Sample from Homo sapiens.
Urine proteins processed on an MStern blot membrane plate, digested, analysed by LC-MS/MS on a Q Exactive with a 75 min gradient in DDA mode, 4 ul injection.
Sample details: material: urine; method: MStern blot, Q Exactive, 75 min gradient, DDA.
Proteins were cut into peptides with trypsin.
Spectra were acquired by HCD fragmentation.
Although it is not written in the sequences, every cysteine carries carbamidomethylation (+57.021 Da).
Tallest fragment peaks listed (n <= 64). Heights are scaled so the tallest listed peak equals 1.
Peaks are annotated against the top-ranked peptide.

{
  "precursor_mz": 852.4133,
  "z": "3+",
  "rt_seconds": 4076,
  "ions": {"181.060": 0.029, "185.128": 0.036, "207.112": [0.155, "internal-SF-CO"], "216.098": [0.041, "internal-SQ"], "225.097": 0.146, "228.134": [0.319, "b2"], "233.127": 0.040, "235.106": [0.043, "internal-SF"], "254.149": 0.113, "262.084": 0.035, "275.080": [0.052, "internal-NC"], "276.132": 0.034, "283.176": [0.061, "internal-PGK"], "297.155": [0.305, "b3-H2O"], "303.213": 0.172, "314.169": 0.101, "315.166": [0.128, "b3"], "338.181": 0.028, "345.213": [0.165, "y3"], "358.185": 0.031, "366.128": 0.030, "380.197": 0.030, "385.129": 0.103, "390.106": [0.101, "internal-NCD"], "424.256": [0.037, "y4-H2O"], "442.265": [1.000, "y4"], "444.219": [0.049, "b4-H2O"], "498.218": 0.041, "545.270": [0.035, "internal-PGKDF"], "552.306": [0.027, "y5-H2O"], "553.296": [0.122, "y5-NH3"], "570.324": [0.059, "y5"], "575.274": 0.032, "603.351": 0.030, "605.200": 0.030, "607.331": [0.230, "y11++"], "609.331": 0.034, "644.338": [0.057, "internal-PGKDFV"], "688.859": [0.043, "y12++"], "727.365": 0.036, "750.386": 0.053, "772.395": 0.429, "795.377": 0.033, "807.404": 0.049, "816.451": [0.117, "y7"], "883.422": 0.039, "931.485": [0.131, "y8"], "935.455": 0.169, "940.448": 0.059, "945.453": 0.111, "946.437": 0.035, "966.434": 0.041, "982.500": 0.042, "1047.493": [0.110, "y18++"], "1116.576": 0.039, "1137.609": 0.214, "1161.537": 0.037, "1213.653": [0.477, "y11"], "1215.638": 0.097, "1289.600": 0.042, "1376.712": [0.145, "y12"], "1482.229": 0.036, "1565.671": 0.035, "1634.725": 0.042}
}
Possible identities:
#1 [Carbamyl]-IASFSQNCDIYPGKDFVQPPTK: 90%
PTMs: carbamylation on the N-terminus | Formula: C114H171N29O36S | Calculated mass: 2554.2162 Da | Share of listed intensity explained: 59% | Species: Homo sapiens | Precursor neutral mass: 2554.218 Da | Residues the ladder does not order: I1-A2, S5-I10, P12-K14, F16-V17, P20-K22